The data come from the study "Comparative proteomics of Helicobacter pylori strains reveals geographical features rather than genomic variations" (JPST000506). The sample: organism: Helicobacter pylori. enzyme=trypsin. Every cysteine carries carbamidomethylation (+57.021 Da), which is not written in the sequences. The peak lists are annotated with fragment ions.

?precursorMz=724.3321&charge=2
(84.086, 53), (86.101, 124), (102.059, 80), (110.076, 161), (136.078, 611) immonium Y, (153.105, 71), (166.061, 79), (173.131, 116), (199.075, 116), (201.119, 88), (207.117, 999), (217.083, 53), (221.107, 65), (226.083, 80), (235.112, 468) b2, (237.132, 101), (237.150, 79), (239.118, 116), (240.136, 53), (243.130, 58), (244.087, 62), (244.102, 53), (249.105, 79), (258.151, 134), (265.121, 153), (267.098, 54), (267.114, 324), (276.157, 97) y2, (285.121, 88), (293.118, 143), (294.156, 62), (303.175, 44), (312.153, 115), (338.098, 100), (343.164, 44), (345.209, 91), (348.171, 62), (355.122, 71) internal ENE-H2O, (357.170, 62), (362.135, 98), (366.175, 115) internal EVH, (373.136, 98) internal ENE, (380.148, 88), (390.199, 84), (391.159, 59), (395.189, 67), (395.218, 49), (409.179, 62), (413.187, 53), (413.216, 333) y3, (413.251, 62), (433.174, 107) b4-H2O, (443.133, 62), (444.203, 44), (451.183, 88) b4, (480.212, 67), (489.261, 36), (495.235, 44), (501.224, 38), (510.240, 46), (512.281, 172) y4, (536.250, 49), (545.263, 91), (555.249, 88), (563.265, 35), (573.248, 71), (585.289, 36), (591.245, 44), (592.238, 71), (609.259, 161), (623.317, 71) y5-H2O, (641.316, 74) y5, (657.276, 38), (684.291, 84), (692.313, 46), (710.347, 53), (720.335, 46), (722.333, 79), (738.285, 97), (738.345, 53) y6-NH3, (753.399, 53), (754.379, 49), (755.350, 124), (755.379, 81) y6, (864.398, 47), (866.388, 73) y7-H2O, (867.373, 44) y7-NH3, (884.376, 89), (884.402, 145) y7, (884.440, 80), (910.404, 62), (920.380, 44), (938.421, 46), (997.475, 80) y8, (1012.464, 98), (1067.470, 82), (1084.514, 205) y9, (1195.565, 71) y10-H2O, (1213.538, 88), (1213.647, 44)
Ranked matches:
  AYESIENEVHEK, 0.99
Mods: none; Chemical formula: C62H94N16O24; Matched intensity: 30%; Bonds covered: 9 of 11; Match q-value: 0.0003; Order taken from the database: A1-Y2, E11-K12